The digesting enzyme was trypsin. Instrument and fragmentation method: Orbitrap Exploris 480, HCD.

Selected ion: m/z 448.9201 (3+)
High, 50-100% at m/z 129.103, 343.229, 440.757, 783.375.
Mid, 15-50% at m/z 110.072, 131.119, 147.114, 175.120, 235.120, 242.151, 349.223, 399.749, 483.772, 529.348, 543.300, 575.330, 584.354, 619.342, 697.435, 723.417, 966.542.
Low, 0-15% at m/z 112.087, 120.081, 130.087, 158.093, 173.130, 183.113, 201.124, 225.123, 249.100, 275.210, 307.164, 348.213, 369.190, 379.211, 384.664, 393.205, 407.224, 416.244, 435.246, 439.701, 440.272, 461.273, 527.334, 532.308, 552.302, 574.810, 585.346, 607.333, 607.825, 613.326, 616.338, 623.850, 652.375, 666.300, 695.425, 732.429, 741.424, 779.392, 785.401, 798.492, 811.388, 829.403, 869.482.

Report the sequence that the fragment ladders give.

The neutral mass is 1343.738 Da for the 3+ precursor at m/z 448.9201.

From a start of water plus a proton (19.018), the y ions read from the C-terminal end:
y1 147.114: +128.096 = K
y2 275.210: +128.096 = K
y 461.273: +186.063 = tentatively W, or A + D, or E + G, order unknown
y 532.308: +71.035 = A
y 619.342: +87.034 = S
y 732.429: +113.087 = L/I
y 869.482: +137.053 = H
y 966.542: +97.060 = P
Between the last y ion and the whole peptide (MH+): 378.20 = a gap of unknown composition

b series, read from the N-terminus, starting from a proton (1.007):
b2 242.151: +241.144 = tentatively L/I + Q, order unknown
b3 379.211: +137.060 = H
b5 613.326: +234.115 = tentatively A + Y, or F + S, or H + P, order unknown

The steps fix [gap 241.144]HPHLSA[gap 186.063]KK, where a mass stands for residues that they leave open. Each L may be isoleucine.

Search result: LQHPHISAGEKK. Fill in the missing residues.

241.144: LQ, 241.143 by calculation
186.063: GE, 186.064 by calculation
Total: 1343.731 Da calculated, 1343.738 Da from the precursor.

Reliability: 99%
Identified fragments:
110.072: Imm-H
129.103: y1-H2O
130.087: y1-NH3
147.114: y1
225.123: b2-NH3
242.151: b2
275.210: y2
307.164: b5(2+)
379.211: b3
407.224: b7(2+)
435.246: y8(2+)
461.273: y4
483.772: y9(2+)
532.308: y5
543.300: y10-H2O(2+)
552.302: y10(2+)
607.333: y11-H2O(2+)
607.825: y11-NH3(2+)
613.326: b5
616.338: y11(2+)
619.342: y6
732.429: y7
869.482: y8
966.542: y9